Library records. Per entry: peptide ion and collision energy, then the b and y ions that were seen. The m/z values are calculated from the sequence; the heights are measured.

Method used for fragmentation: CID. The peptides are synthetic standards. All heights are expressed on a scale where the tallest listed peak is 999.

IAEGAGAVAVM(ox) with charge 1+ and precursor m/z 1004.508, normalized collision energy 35
336.159 20 y(3)
371.193 90 b(4)
435.227 70 y(4)
442.230 10 b(5)
506.264 20 y(5)
563.286 50 y(6)
570.288 110 b(7)
634.323 40 y(7)
669.357 490 b(8)
691.344 130 y(8)
740.394 699 b(9)
820.387 130 y(9)
839.462 999 b(10)

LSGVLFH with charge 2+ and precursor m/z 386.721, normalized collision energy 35
201.123 430 b(2)
258.145 31 b(3)
303.145 92 y(2)
357.213 200 b(4)
416.229 261 y(3)
470.297 77 b(5)
515.298 15 y(4)
572.319 999 y(5)
659.351 292 y(6)

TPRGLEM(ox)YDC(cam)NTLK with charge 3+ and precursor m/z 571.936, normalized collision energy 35
199.108 10 b(2)
260.197 60 y(2)
263.161 20 b(5)²⁺
327.682 80 b(6)²⁺
355.209 70 b(3)
361.245 80 y(3)
375.676 150 y(6)²⁺
401.200 689 b(7)²⁺
412.230 20 b(4)
457.208 390 y(7)²⁺
475.287 130 y(4)
482.731 450 b(8)²⁺
525.314 220 b(5)
530.726 649 y(8)²⁺
540.245 979 b(9)²⁺
595.247 40 y(9)²⁺
620.260 70 b(10)²⁺
635.318 659 y(5)
651.789 10 y(10)²⁺
654.357 480 b(6)
677.282 60 b(11)²⁺
680.300 20 y(11)²⁺
727.806 170 b(12)²⁺
750.345 999 y(6)
758.350 70 y(12)²⁺
784.348 260 b(13)²⁺
801.392 340 b(7)
806.877 70 y(13)²⁺
913.408 869 y(7)
964.456 70 b(8)
1060.444 40 y(8)
1079.483 20 b(9)

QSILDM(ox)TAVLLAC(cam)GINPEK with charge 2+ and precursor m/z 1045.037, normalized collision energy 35
373.208 105 y(3)
442.266 53 b(4)
487.251 105 y(4)
501.258 79 y(9)²⁺
557.293 53 b(5)
600.335 26 y(5)
607.334 26 y(11)²⁺
657.357 53 y(6)
693.376 158 y(13)²⁺
766.894 53 y(14)²⁺
805.376 26 b(7)
817.387 394 y(7)
824.408 26 y(15)²⁺
876.413 131 b(8)
880.950 79 y(16)²⁺
888.424 526 y(8)
937.492 131 y(17)²⁺
975.482 105 b(9)
981.008 999 y(18)²⁺
1001.508 736 y(9)
1088.566 131 b(10)
1114.593 579 y(10)
1201.650 79 b(11)
1213.661 342 y(11)
1272.687 79 b(12)
1284.698 210 y(12)
1385.746 184 y(13)
1432.717 26 b(13)
1489.739 26 b(14)
1532.781 131 y(14)
1602.823 131 b(15)
1647.808 79 y(15)
1716.866 131 b(16)
1942.961 53 b(18)

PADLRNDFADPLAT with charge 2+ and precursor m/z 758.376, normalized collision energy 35
284.124 30 b(3)
397.208 50 b(4)
401.239 220 y(4)
500.746 20 b(9)²⁺
516.266 30 y(5)
553.309 20 b(5)
558.259 90 b(10)²⁺
606.786 30 b(11)²⁺
616.817 10 y(11)²⁺
663.328 410 b(12)²⁺
667.352 20 b(6)
698.846 999 b(13)²⁺
709.849 20 y(13)²⁺
734.372 40 y(7)
782.379 60 b(7)
929.448 60 b(8)
1000.485 170 b(9)
1115.512 789 b(10)
1119.543 10 y(10)
1212.564 10 b(11)
1232.627 30 y(11)
1325.648 20 b(12)

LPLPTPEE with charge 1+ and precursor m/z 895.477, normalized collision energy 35
324.228 30 b(3)
374.156 899 y(3)
421.281 30 b(4)
475.203 60 y(4)
522.329 250 b(5)
572.256 999 y(5)
619.381 20 b(6)
685.340 210 y(6)
748.424 140 b(7)
782.393 160 y(7)

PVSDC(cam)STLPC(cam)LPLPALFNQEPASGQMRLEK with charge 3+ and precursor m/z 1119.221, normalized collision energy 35
399.187 30 b(4)
559.218 20 b(5)
646.250 30 b(6)
744.367 20 y(13)²⁺
747.298 10 b(7)
817.901 20 y(14)²⁺
860.382 90 b(8)
861.461 30 y(7)
874.443 20 y(15)²⁺
948.493 20 y(8)
958.488 120 y(17)²⁺
1015.030 10 y(18)²⁺
1019.530 30 y(9)
1063.557 140 y(19)²⁺
1200.114 30 y(21)²⁺
1230.549 30 b(11)
1245.626 20 y(11)
1248.641 999 y(22)²⁺
1305.182 130 y(23)²⁺
1355.706 90 y(24)²⁺
1399.222 70 y(25)²⁺
1440.686 40 b(13)
1479.238 20 y(26)²⁺
1484.212 10 b(27)²⁺
1536.751 40 y(27)²⁺
1537.739 20 b(14)
1580.267 60 y(28)²⁺
1605.275 10 b(29)²⁺
1608.776 10 b(15)
1915.969 10 y(17)